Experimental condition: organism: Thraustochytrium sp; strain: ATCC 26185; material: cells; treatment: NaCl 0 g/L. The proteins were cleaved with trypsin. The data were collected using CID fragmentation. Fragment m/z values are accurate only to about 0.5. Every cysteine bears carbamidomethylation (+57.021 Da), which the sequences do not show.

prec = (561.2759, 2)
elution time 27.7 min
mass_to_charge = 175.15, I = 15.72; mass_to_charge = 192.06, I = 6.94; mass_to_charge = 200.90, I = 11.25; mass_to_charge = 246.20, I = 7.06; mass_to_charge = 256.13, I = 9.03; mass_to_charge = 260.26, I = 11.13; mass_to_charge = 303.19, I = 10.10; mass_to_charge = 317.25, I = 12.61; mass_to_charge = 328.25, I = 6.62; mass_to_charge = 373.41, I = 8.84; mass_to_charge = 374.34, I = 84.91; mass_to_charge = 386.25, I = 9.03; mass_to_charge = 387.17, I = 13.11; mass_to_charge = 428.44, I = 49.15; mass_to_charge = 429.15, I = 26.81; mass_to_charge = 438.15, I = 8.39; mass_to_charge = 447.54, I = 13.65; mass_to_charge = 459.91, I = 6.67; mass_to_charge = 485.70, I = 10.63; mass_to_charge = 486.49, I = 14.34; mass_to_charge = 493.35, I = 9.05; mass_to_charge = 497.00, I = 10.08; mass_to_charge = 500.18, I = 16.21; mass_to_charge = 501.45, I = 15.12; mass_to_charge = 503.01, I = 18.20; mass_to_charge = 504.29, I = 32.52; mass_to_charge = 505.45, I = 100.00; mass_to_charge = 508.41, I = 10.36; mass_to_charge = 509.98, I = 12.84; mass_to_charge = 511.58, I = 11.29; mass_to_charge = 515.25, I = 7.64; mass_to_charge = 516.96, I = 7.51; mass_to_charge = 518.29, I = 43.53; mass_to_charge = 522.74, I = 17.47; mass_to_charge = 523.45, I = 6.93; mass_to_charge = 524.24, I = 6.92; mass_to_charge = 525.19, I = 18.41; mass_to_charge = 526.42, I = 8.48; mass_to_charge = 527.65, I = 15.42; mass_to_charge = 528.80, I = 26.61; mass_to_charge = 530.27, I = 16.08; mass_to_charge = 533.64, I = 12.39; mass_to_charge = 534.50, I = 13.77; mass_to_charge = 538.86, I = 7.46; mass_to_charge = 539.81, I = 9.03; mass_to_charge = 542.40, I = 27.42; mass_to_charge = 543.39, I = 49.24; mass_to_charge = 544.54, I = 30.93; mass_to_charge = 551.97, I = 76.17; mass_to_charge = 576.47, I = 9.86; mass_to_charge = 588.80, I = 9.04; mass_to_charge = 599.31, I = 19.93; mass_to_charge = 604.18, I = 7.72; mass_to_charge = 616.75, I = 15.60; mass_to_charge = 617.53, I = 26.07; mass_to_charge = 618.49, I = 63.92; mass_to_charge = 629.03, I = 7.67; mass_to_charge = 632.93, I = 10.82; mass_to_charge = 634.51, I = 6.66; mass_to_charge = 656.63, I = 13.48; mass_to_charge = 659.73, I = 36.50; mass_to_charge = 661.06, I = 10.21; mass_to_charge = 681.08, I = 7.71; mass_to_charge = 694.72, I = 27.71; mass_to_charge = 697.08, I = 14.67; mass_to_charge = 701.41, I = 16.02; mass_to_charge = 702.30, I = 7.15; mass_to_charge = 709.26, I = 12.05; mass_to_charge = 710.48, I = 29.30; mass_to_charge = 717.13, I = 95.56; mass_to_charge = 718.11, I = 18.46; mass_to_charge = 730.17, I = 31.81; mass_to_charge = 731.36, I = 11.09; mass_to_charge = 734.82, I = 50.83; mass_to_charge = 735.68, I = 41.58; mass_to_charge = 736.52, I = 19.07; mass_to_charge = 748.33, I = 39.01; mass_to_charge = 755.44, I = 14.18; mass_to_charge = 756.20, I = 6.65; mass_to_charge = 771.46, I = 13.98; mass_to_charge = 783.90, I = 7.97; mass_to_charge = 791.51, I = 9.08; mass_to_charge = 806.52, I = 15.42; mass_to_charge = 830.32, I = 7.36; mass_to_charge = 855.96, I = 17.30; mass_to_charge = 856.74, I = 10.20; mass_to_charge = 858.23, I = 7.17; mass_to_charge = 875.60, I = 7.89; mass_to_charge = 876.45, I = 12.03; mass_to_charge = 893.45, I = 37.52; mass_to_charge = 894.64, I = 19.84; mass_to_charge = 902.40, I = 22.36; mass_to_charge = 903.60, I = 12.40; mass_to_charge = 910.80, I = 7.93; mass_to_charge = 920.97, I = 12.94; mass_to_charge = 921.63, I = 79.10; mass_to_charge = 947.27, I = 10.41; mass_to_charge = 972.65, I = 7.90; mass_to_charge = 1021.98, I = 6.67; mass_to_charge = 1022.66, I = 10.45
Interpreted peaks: 175.15: y1 +R; 246.20: y2 +A; 317.25: y3 +A; 374.34: y4 +G; 505.45: y5 +M; 618.49: y6 +L; 806.52: y8 +GM; 921.63: y9 +D; 1022.66: y10 +T; 373.41: b4; 504.29: b5 +M; 617.53: b6 +L; 748.33: b7 +M; 876.45: b9 +GA; 551.97: parent-H2O²⁺
Candidates, best first:
  VTDGMLMGAAR [99%]
Calculated mass: 1120.5369 Da
Share of listed intensity explained: 29%
Bond coverage: 10 of 10